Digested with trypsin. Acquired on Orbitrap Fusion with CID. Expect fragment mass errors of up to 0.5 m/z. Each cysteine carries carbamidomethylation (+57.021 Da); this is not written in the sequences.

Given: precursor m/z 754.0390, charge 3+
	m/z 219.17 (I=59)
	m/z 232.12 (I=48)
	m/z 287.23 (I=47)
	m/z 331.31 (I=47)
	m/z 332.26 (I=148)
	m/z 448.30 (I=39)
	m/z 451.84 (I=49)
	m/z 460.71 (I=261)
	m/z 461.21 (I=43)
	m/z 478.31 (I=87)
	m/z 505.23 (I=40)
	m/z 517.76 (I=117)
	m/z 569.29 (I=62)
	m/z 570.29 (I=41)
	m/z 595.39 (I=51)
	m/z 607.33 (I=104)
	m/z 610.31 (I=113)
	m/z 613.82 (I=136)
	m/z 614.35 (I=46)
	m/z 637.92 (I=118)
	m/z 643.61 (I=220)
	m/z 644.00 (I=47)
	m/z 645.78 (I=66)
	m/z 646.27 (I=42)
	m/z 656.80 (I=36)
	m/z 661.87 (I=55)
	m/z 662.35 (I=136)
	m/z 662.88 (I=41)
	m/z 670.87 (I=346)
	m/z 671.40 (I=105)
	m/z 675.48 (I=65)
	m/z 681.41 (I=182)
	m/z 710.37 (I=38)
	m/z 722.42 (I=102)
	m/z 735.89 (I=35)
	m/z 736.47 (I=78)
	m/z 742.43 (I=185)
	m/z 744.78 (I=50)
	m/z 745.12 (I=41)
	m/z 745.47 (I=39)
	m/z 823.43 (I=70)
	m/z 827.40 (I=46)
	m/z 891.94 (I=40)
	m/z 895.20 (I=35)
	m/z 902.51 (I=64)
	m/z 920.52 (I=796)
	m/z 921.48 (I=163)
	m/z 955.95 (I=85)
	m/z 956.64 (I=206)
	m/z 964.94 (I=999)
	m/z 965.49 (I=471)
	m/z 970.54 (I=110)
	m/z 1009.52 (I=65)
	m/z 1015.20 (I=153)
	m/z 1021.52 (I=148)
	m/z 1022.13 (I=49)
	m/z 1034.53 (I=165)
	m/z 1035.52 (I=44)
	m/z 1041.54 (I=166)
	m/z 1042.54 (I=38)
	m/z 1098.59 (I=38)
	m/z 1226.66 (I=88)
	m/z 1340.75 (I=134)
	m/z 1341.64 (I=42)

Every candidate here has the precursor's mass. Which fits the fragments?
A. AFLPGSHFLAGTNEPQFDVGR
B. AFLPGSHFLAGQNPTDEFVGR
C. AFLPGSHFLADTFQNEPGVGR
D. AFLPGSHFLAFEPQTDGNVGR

Option B: AFLPGSHFLAGQNPTDEFVGR. Matched b and y ions stand at 14 for A, 28 for B, 15 for C and 13 for D.

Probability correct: 99%
Peak identities: y18^2+ 964.94; y8 920.52; b13^2+ 670.87; y8^2+ 460.71; b18-H2O^2+ or y18-NH3^2+ 956.64; y19^3+ 681.41; b10 1041.54; y9 1034.53; y8 M+1 921.48; b19^2+ 1015.20; y19^2+ 1021.52; b3 332.26; b12^2+ 613.82; b13 1340.75; y9^2+ 517.76; y11^2+ 610.31; b9 970.54; y5 607.33; y6 722.42; b12 1226.66; y4 478.31; y7 823.43; y12^2+ 645.78; y8-H2O 902.51; b2 219.17; b13-H2O^2+ 661.87; y2 232.12; y3 331.31; b16^2+ 827.40; y9 M+1 1035.52; b13 M+1 1341.64; b17^2+ 891.94; b10 M+1 1042.54; b7 710.37; b11 1098.59